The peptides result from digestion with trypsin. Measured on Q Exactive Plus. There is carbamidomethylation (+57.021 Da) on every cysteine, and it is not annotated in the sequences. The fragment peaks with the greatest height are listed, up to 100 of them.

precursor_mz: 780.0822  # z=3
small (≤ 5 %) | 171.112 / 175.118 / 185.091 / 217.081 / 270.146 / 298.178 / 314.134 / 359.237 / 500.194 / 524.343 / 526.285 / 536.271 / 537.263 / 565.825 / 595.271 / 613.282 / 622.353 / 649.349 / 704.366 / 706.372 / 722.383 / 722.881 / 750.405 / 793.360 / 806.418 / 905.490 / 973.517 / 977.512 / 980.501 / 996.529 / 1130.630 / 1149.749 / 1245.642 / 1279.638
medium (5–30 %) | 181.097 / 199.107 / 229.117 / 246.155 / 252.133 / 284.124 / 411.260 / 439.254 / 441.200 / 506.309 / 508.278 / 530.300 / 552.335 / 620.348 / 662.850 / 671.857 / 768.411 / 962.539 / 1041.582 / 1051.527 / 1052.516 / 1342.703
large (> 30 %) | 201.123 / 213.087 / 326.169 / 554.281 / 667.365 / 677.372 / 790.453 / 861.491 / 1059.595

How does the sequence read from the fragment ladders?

Neutral mass 2337.225 Da (precursor m/z 780.0822, 3+).

y series from the C-terminal end, starting value H2O + H+ (19.018):
y1 175.118: +156.100 = R
y2 246.155: +71.037 = A
y3 359.237: +113.082 = L/I
y4 506.309: +147.072 = F
y5 620.348: +114.039 = N
y6 677.372: +57.024 = G
y7 790.453: +113.081 = L/I
y8 861.491: +71.038 = A
y9 962.539: +101.048 = T
y10 1059.595: +97.056 = P
y11 1130.630: +71.035 = A
y12 1245.642: +115.012 = D
y13 1342.703: +97.061 = P
From the final y ion to the whole peptide (MH+): 995.53 = an unread stretch

From the N-terminus, the b series, with one proton (1.007) as its origin:
b2 229.117: +228.110 = a gap that fits D + L/I, or E + V, or M + P (order open)
b3 326.169: +97.052 = P
b4 441.200: +115.031 = D
b5 554.281: +113.081 = L/I
b6 667.365: +113.084 = L/I
b? 996.529: +329.164 = an unread stretch
b? 1279.638: +283.109 = an unread stretch

Combined: {228.110}PDLL{329.164}PDAPTALGNFLAR. These steps give only the mass of each gap. L = Leu or Ile.

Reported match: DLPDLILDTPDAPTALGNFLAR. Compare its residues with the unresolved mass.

228.110: DL, 228.111 by calculation
329.164: LDT, 329.159 by calculation
Total: 2337.222 Da calculated, 2337.225 Da from the precursor.

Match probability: 0.99
Explained peaks:
internal LG	171.112
y1	175.118
internal TP-H2O	181.097
internal PD-CO	185.091
internal TP	199.107
a2	201.123
internal PD	213.087
internal DT	217.081
b2	229.117
y2	246.155
internal APT-H2O	252.133
internal APT	270.146
internal PDA	284.124
a3	298.178
internal DTP	314.134
b3	326.169
y3	359.237
internal LPDL	439.254
b4	441.200
y4	506.309
a5	526.285
y10²⁺	530.300
b5-H2O	536.271
internal PDLIL	552.335
b5	554.281
y11²⁺	565.825
y5	620.348
b6-H2O	649.349
y13-H2O²⁺	662.850
b6	667.365
y13²⁺	671.857
y6	677.372
y14²⁺	722.383
y14²⁺+i	722.881
y7	790.453
y8	861.491
y9	962.539
b9	996.529
y10-H2O	1041.582
y10	1059.595
y11	1130.630
y12	1245.642
b12	1279.638
y13	1342.703